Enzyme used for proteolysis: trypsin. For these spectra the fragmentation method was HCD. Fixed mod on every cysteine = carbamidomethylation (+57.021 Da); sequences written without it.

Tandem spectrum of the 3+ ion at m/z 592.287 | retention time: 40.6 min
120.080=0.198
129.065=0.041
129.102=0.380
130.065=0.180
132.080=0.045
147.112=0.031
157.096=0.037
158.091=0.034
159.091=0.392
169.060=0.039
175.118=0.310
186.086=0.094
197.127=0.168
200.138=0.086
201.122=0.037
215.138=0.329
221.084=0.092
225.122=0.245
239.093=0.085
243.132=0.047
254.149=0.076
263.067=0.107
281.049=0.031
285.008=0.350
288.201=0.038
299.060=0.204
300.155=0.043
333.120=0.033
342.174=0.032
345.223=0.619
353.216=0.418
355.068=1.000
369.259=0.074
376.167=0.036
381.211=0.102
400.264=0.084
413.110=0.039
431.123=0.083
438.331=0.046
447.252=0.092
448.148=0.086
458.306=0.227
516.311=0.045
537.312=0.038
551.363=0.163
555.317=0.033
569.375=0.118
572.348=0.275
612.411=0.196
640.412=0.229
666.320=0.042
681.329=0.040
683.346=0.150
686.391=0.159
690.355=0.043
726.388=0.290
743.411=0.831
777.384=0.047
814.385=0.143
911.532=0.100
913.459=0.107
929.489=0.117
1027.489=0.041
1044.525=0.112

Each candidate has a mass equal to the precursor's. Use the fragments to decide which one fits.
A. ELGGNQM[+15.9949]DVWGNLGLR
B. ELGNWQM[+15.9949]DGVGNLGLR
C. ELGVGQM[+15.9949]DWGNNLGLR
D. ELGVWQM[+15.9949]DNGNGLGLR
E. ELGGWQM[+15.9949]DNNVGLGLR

C, sequence ELGVGQM[+15.9949]DWGNNLGLR. How many b and y ions match? 7 for A, 8 for B, 11 for C, 7 for D and 6 for E.

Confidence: 0.99
Ions assigned: 175.118 (y(1)), 288.201 (y(2)), 345.223 (y(3)), 458.306 (y(4)), 572.348 (y(5)), 686.391 (y(6)), 743.411 (y(7)), 929.489 (y(8)), 1044.525 (y(9)), 243.132 (b(2)), 300.155 (b(3)), 158.091 (y(1)-NH3), 555.317 (y(5)-NH3), 726.388 (y(7)-NH3), 1027.489 (y(9)-NH3), 225.122 (b(2)-H2O), 381.211 (b(4)-H2O), 215.138 (a(2)), 129.102 (internal-GV-CO), 157.096 (internal-GV), 186.086 (internal-GQ), 263.067 (internal-M[+15.9949]D), 333.120 (internal-GQM[+15.9949]), 342.174 (internal-NNL), 448.148 (internal-GQM[+15.9949]D), 159.091 (Imm-W)